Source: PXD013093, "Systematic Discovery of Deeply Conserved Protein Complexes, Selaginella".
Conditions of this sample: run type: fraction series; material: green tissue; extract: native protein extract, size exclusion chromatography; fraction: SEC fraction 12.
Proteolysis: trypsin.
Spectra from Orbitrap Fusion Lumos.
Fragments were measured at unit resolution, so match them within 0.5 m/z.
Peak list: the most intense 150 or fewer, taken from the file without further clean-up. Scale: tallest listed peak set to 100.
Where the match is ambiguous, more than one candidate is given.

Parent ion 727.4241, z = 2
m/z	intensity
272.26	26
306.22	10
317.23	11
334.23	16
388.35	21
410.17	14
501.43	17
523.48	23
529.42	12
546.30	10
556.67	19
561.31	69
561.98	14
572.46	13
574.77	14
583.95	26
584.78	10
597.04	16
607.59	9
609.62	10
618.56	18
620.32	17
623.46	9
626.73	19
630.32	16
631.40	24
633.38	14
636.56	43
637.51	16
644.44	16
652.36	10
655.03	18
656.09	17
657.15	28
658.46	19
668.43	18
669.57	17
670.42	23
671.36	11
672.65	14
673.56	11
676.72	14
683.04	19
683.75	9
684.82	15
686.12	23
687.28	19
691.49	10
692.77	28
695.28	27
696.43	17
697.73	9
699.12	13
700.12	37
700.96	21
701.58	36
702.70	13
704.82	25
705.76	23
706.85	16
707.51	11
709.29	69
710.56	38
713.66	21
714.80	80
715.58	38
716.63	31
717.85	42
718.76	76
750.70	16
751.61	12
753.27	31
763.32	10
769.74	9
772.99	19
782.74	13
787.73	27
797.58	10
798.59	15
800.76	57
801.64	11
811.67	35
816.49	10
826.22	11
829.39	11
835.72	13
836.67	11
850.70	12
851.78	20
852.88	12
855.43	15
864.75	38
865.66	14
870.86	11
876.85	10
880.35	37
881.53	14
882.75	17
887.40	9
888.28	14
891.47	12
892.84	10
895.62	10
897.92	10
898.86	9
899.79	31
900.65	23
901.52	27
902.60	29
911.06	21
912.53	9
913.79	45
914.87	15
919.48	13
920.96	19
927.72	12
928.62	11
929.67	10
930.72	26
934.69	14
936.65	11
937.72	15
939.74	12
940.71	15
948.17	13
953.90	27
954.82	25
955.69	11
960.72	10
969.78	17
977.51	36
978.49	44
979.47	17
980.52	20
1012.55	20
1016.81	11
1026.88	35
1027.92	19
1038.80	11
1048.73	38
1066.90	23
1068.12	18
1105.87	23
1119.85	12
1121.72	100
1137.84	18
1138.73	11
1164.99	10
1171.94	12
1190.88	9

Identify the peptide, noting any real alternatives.
EQAVLLVEALAAAR
Reliability: very strong
Alternative assignments: none

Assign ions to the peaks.
- parent-H2O^2, 718.76
- y8, 800.76
- y9, 913.79
- b6-H2O, 636.56
- y7, 701.58
- y10, 1026.88
- b5-H2O, 523.48
- b10, 1066.90
- y4, 388.35
- y10 13C, 1027.92
- b11, 1137.84
- b8, 882.75
- y5, 501.43
- y9 13C, 914.87
- y6, 572.46
- y7 13C, 702.70
- b11-H2O, 1119.85
- y8 13C, 801.64
- b11 13C, 1138.73
- b12-H2O, 1190.88

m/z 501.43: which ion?
That's y5 at m/z 501.43, in other words the last 5 residues (LAAAR), charge 1+.

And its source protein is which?
Uncharacterized protein (SELMODRAFT_441340, D8RIQ7), residues 893 to 906.